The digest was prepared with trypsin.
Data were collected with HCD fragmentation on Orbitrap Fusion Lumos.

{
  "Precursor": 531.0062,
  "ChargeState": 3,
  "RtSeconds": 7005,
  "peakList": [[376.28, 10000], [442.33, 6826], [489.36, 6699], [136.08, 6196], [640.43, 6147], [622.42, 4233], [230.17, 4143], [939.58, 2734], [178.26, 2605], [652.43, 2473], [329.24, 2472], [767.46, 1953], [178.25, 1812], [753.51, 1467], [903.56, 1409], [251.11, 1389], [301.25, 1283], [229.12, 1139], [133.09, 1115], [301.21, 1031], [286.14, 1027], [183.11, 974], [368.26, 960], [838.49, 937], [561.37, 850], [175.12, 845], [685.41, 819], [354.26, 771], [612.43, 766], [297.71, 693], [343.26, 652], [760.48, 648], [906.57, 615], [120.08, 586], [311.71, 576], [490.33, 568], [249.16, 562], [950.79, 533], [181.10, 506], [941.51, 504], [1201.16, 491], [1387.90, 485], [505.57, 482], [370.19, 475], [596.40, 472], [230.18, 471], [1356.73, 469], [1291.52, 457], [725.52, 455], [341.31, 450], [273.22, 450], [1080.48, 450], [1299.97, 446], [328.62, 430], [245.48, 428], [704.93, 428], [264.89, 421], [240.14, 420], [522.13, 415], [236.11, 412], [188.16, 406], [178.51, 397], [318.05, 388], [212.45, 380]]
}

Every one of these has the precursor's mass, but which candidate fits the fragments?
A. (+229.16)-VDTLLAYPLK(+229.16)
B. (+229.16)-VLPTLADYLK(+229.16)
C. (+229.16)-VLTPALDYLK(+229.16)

B, i.e. (+229.16)-VLPTLADYLK(+229.16).

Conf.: 99%
Assigned peaks: 376.28: y1, 442.33: b2, 489.36: y2, 136.08: immonium Y, 640.43: b4, 622.42: b4-H2O, 230.17: cleaved tag, 939.58: b7, 652.43: y3, 329.24: b1, 767.46: y4, 753.51: b5, 301.25: a1, 838.49: y5, 612.43: a4, 725.52: a5